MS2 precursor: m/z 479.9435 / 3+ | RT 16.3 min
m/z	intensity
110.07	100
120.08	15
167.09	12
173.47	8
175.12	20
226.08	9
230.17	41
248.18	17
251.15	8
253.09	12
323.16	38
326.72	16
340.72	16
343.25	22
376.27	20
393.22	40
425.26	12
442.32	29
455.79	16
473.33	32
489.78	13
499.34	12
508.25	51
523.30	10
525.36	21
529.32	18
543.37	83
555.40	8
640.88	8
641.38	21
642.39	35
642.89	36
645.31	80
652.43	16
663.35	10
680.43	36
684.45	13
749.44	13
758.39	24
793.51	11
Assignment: (+229.16)-LVTHLHDFAR, probability 99%
Calculated mass: 1436.8091 Da
Error: -0.3 ppm
Explained intensity: 67%
Backbone bonds with an ion: 8 of 9
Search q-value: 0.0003
From protein: Dioxygenase-like protein (CTHT_0012010, G0S117)
Residues: 47-56
Measured neutral mass: 1436.809 Da
Stretches of unproven order: F8-A9
Interpreted peaks: 110.07 imm(H); 120.08 imm(F); 175.12 y1; 230.17 intact tag; 251.15 HL internal; 253.09 HD internal; 323.16 y5^2; 340.72 b4^2; 343.25 b1; 393.22 y3; 442.32 b2; 508.25 y4; 523.30 b7^2; 525.36 b3-H2O; 543.37 b3; 645.31 y5; 652.43 a4; 680.43 b4; 758.39 y6; 793.51 b5

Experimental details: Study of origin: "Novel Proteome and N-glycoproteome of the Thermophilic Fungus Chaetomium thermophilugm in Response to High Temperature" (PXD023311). The sample comes from Thermochaetoides thermophila. Sample details: strain: CGMCC 3.17990; material: mycelium; medium: CCM medium; time: 3 days growth; temperature: 30, 50 and 55 °C mixed in one TMT set; fraction: 18. Cleavage enzyme: trypsin. MS2 spectra: HCD, acquired on Q Exactive Plus.